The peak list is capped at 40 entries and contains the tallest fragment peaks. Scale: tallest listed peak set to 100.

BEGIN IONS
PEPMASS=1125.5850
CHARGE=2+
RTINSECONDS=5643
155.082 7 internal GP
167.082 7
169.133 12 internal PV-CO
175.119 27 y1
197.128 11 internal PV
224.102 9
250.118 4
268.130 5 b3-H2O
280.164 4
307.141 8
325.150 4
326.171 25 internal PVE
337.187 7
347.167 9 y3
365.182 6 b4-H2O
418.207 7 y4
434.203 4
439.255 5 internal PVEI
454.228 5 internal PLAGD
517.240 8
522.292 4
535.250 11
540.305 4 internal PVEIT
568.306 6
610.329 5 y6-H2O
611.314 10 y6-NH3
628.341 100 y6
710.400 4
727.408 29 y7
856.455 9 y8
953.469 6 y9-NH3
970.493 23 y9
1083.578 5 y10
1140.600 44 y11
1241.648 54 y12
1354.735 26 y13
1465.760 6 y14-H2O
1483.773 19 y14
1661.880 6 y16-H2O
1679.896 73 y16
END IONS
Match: EVGPSTPVEITGLNEVPLAGDR, 0.99
Mods: none
Molecular formula: C97H160N26O35
Calculated monoisotopic mass: 2249.1539 Da
Mass error: +0.7 ppm
Explained intensity: 87%
Bond coverage: 13 of 21
Protein: Translation initiation factor IF-2 (infB, A0A0B6AWK9)
Protein positions: 354-375
Taxon: Priestia megaterium
Observed mass: 2249.155 Da

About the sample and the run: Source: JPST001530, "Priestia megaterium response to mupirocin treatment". Sample: Priestia megaterium NBRC 15308 = ATCC 14581. Sample conditions: strain: NBRC 15308 (ATCC 14581). Digestion was done with trypsin. Data acquired on Q Exactive.